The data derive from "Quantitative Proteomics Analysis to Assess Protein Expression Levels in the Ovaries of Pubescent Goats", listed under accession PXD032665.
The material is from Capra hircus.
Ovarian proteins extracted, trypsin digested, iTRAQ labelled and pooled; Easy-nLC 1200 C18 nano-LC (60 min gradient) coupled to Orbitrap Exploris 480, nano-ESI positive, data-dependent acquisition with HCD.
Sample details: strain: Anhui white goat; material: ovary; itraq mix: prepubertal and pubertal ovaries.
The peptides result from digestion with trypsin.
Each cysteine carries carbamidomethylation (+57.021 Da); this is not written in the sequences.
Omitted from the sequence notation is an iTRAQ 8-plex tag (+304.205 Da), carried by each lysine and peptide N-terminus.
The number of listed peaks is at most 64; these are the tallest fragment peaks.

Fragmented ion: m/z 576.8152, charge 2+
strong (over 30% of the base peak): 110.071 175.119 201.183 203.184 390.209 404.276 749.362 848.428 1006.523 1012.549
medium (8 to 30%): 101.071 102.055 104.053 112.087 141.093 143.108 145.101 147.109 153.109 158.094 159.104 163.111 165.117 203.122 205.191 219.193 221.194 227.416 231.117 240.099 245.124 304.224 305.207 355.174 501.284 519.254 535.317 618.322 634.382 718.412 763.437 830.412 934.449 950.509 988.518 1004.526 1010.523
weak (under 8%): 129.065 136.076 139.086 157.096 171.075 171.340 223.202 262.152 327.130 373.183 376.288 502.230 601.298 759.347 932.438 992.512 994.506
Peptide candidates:
#1 VMVEQSR: 0.99
Monoisotopic mass: 1151.6275 Da; Error: -10.1 ppm; Cleavages seen: 6 of 6; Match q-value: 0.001; Protein: Sideroflexin 2 (SFXN2, A0A8C2R846); Species: Capra hircus; Order not shown by the fragments: none
Fragment matches:
m/z 175.12: y1
m/z 749.36: y6
m/z 404.28: b1
m/z 390.21: y3
m/z 535.32: b2
m/z 618.32: y5
m/z 112.09: imm. R-NH3
m/z 158.09: y1-NH3
m/z 101.07: imm. Q
m/z 519.25: y4
m/z 102.06: imm. E
m/z 104.05: imm. M
m/z 245.12: y2-NH3
m/z 763.44: b4
m/z 634.38: b3
m/z 262.15: y2
m/z 373.18: y3-NH3
m/z 601.30: y5-NH3
m/z 502.23: y4-NH3
m/z 376.29: a1